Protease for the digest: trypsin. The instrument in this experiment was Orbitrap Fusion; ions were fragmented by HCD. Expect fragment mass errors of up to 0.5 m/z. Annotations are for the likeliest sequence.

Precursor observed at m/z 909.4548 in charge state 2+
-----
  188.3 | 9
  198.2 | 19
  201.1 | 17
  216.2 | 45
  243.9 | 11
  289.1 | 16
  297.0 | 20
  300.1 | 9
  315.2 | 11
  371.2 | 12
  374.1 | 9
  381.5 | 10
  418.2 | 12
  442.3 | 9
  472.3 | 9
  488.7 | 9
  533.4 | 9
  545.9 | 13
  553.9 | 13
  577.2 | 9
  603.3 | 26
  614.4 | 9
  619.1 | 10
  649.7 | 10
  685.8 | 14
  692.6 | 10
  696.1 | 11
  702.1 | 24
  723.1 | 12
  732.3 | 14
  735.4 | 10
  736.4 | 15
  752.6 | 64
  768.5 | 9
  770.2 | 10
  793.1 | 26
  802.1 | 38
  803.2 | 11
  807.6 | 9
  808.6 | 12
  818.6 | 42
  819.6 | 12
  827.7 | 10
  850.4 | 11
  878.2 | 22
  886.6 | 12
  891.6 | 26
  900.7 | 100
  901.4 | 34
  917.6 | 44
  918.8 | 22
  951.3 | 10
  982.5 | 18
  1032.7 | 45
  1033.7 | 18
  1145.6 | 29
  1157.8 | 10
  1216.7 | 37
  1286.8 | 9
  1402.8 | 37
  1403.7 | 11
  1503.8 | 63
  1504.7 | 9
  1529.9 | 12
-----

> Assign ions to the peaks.
289.1 y3 +GGR, 418.2 y4 +E, 603.3 y6 +GK, 818.6 y8 +SQ, 917.6 y9 +V, 1032.7 y10 +D, 1145.6 y11 +L, 1216.7 y12 +A, 1402.8 y14 +GE, 702.1 y14++, 1503.8 y15 +T, 752.6 y15++, 802.1 y16++ +V, 216.2 b2 +NT, 315.2 b3 +V, 1529.9 b15, 198.2 b2-H2O, 297.0 b3-H2O, 768.5 b8-H2O, 982.5 b10-H2O, 188.3 a2, 900.7 p-H2O++, 819.6 y8 iso1, 918.8 y9 iso1, 1033.7 y10 iso1, 1403.7 y14 iso1, 1504.7 y15 iso1

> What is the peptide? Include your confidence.
#1 NTVTGEALDVSQGKEGGR, probability 0.99

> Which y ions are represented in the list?
y3, y4, y6, y8, y9, y10, y11, y12, y14, y15 and y16.

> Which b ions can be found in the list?
b2, b3 and b15.

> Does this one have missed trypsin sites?
1 skipped, after K14.